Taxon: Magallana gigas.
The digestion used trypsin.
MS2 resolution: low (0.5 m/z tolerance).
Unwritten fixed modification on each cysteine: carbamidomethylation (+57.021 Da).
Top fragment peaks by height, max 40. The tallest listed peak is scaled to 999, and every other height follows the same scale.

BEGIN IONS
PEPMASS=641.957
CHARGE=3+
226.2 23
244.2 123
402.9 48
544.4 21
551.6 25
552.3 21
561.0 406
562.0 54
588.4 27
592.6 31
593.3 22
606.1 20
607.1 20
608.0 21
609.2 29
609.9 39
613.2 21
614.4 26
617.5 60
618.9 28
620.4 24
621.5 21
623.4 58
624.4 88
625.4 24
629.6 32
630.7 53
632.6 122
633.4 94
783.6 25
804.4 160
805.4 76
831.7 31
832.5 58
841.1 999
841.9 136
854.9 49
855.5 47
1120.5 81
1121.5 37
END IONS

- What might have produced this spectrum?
  1. SKDEQKDSSDPYANDPK: 99%

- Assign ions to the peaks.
  b15^2 (841.1), b10^2 (561.0), y7 (804.4), y2 (244.2), b10 (1120.5), y7 13C (805.4), y15^2 (854.9), y7^2 (402.9), b10 13C (1121.5), b5 (588.4), b14^2 (783.6), y2-H2O (226.2), y5 (544.4)